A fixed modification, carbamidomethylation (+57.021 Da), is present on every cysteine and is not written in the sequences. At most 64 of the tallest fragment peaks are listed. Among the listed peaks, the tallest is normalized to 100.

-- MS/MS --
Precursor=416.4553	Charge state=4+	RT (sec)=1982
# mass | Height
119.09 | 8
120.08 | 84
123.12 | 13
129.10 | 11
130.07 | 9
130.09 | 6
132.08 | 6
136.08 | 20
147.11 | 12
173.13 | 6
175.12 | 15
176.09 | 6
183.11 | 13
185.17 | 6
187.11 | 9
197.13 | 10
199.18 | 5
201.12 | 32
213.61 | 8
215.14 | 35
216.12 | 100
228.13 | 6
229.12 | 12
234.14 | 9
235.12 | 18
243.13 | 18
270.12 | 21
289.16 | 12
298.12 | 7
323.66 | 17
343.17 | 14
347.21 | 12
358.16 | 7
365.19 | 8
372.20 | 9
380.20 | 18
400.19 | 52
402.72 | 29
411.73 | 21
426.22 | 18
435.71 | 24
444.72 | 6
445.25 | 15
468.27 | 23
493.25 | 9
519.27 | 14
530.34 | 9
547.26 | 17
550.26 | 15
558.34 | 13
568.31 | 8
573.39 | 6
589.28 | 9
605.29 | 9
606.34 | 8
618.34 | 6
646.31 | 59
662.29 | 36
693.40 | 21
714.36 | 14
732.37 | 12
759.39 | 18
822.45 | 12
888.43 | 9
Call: RGEGFDLEIGYHNR 99%
Monoisotopic mass: 1661.7910 Da | Intensity explained: 53% | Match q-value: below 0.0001 | Source protein: 2-hydroxyacid dehydrogenase (H16_B2561, Q0JY31) | Residues: 160-173 | Organism: Cupriavidus necator | Neutral mass: 1661.792 Da | Order not shown by the fragments: R1-E3
Fragment assignments: imm F 120.08 | y5 646.31 | b4 400.19 | b6 662.29 | int(LE-CO) 215.14 | int(DL-CO) 201.12 | y7-H2O(2+) 435.71 | imm Y 136.08 | y6 759.39 | int(LE) 243.13 | y6(2+) 380.20 | y3 426.22 | y5(2+) 323.66 | b5 547.26 | y1 175.12 | y9-NH3(2+) 550.26 | a5 519.27 | b3 343.17 | int(DL) 229.12 | y2 289.16 | y7 888.43 | y4 589.28 | a4 372.20 | y3(2+) 213.61 | int(DLE) 358.16 | y7(2+) 444.72

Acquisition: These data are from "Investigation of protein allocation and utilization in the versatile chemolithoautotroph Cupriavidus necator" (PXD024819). The analysed material came from Cupriavidus necator H16. Sample details: strain: H16 (DSM 428); genome: GCA_000009285.2; material: whole cells; setting: chemostat steady state; medium: minimal medium, ammonium limitation (fructose carbon source); dilution rate: 0.20 per hour. Proteins were subjected to digestion with trypsin. Spectra were acquired by HCD fragmentation; the instrument was Q Exactive HF.